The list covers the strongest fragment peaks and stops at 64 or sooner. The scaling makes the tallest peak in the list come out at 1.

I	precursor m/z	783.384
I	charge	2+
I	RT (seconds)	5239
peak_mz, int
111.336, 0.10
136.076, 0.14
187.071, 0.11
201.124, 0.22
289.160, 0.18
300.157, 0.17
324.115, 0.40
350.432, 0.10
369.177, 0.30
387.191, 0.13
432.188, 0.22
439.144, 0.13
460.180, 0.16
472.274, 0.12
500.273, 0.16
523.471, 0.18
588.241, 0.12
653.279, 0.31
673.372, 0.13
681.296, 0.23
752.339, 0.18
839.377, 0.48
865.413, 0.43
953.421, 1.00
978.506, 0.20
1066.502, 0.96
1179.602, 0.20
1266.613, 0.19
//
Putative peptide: ADLSLLNSVTLDC(mmts)R
Certainty: almost certain, 99%
Elemental formula: C64H112N18O23S2 | Monoisotopic mass: 1564.7589 Da | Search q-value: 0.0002 | Order not shown by the fragments: A1-D2, T10-L11, C13-R14
Peak labels:
mz,ion
187.071,b2
201.124,internal LS
300.157,b3
324.115,y2
369.177,b4-H2O
387.191,b4
439.144,y3
500.273,b5
653.279,y5
752.339,y6
839.377,y7
953.421,y8
1066.502,y9
1179.602,y10
1266.613,y11

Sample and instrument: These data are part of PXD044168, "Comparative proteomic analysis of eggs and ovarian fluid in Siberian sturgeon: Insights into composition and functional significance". In terms of species, the sample is from Acipenser baerii. The digesting enzyme was trypsin. Mass spectrometer used: Orbitrap Exploris 480.